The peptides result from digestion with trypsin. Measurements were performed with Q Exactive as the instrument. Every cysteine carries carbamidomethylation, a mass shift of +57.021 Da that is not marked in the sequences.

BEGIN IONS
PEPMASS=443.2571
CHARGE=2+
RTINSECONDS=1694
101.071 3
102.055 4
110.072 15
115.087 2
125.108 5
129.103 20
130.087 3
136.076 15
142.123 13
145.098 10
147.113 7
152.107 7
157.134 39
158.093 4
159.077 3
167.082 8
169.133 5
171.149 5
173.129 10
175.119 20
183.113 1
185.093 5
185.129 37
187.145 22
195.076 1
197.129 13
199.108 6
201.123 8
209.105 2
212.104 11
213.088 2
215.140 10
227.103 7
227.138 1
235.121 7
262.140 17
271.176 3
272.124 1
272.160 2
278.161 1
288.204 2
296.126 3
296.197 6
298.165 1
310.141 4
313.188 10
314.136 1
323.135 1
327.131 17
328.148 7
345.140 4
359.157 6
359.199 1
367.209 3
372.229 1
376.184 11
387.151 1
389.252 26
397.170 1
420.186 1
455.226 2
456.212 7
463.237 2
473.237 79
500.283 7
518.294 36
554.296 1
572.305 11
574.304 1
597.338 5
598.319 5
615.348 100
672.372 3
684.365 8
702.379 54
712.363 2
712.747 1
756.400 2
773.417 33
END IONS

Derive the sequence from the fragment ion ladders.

Precursor (2+) at m/z 443.2571: neutral mass 884.500 Da.

Start at 19.018 (water plus a proton) and follow the y series from the C-terminus:
y1 147.113: +128.095 = K
y2 262.140: +115.027 = D
y3 376.184: +114.044 = N
y4 473.237: +97.053 = P
y5 572.305: +99.068 = V
Between the last y ion and the whole peptide (MH+): 313.20 = an unassigned stretch

Result: {313.20}VPNDK, incomplete where a mass is shown.

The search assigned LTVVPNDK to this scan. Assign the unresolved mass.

Gap 313.20 -> LTV (313.200)
The whole peptide comes to 884.497 Da, against 884.500 measured.

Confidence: 99%
Assignments:
y1-H2O: 129.103
y1-NH3: 130.087
y1: 147.113
a2: 187.145
b2-H2O: 197.129
b2: 215.140
y2: 262.140
b3-H2O: 296.197
internal PND: 327.131
y3-NH3: 359.157
y3: 376.184
y4-H2O: 455.226
y4-NH3: 456.212
y4: 473.237
y5-H2O: 554.296
y5: 572.305
Probably co-isolated: LASPETIR (2+, m/z 443.76): y1 175.119, b2 185.129, b3 272.160, y2 288.204, y3 389.252, y4 518.294, y5 615.348, y6 702.379, y7 773.417